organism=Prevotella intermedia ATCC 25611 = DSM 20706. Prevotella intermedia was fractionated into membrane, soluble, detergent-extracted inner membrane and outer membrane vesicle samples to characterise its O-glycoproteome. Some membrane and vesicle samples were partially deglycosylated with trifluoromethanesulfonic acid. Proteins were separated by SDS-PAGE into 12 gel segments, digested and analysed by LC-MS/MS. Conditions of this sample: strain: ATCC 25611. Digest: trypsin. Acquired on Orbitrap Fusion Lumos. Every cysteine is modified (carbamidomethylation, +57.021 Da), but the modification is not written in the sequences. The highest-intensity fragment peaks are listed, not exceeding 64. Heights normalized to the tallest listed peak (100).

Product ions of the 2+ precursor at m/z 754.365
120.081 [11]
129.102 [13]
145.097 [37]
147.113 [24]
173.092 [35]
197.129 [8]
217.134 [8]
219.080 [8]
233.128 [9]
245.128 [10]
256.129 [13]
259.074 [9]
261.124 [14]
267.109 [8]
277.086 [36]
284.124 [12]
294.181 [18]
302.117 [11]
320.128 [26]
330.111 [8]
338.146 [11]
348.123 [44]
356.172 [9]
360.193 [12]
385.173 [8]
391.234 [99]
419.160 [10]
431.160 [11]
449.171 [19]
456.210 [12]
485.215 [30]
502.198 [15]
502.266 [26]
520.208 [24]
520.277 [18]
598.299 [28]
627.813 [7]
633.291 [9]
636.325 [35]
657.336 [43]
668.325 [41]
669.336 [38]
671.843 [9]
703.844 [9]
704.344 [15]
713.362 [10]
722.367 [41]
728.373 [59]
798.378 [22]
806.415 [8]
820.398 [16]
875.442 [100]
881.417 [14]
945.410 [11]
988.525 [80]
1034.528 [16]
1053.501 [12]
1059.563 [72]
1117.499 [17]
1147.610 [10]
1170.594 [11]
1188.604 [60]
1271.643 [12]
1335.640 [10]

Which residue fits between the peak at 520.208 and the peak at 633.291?
For a gap of 113.083, the match is leucine or isoleucine (L/I), with residue mass 113.084.

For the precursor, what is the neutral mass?
1506.715 Da, where the mass equals 2 times (m/z − 1.00728).

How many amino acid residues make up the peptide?
Its length is 13 residues.

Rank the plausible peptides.
TAM(+15.99)EALFAHEPFK [confident, 99%]

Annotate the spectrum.
* 147.11 = y1+
* 294.18 = y2+
* 391.23 = y3+
* 520.28 = y4+
* 657.34 = y5+
* 728.37 = y6+
* 875.44 = y7+
* 988.53 = y8+
* 1059.56 = y9+
* 1188.60 = y10+
* 1335.64 = y11+
* 668.33 = y11++
* 703.84 = y12++
* 173.09 = b2+
* 320.13 = b3+
* 449.17 = b4+
* 520.21 = b5+
* 633.29 = b6+
* 1117.50 = b10+
* 129.10 = y1-H2O+
* 502.27 = y4-H2O+
* 1170.59 = y10-H2O+
* 1271.64 = y11-CH4SO+
* 636.33 = y11-CH4SO++
* 671.84 = y12-CH4SO++
* 256.13 = b3-CH4SO+
* 302.12 = b3-H2O+
* 385.17 = b4-CH4SO+
* 431.16 = b4-H2O+
* 456.21 = b5-CH4SO+
* 502.20 = b5-H2O+
* 1053.50 = b10-CH4SO+
* 145.10 = a2+
* 722.37 = prec-CH4SO++
* 217.13 = int. PF-CO
* 219.08 = int. AM(+15.99)
* 245.13 = int. PF
* 259.07 = int. M(+15.99)E-H2O
* 267.11 = int. HE
* 277.09 = int. M(+15.99)E
* 330.11 = int. AM(+15.99)E-H2O
* 338.15 = int. AHE
* 348.12 = int. AM(+15.99)E
* 356.17 = int. FAH
* 419.16 = int. AM(+15.99)EA
* 485.22 = int. FAHE
* 120.08 = immonium F
* 704.34 = y12++ 13C